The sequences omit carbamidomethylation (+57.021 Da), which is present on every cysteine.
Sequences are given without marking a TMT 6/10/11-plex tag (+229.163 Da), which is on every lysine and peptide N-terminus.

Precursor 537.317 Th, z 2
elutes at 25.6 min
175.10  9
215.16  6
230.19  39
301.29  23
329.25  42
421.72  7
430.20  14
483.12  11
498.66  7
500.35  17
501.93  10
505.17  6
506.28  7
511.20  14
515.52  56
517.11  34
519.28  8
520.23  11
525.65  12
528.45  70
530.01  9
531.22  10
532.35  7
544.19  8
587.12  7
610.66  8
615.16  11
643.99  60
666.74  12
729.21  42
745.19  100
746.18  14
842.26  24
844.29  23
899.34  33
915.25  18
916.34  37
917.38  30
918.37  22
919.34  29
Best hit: VWDVIGR, about even, 55%; alternatively something unlisted, about even, 45%
Annotation: {"175.10": "y1", "329.25": "b1", "528.45": "p-H2O++", "729.21": "b4", "745.19": "y6", "746.18": "y6 isotope", "842.26": "b5", "899.34": "b6"}

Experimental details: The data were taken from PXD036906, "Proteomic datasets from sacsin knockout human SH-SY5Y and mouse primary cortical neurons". The biological material was derived from Mus musculus. Digestion enzyme: trypsin. Tandem mass spectra were obtained by CID. Fragments were measured at unit resolution, so match them within 0.5 m/z.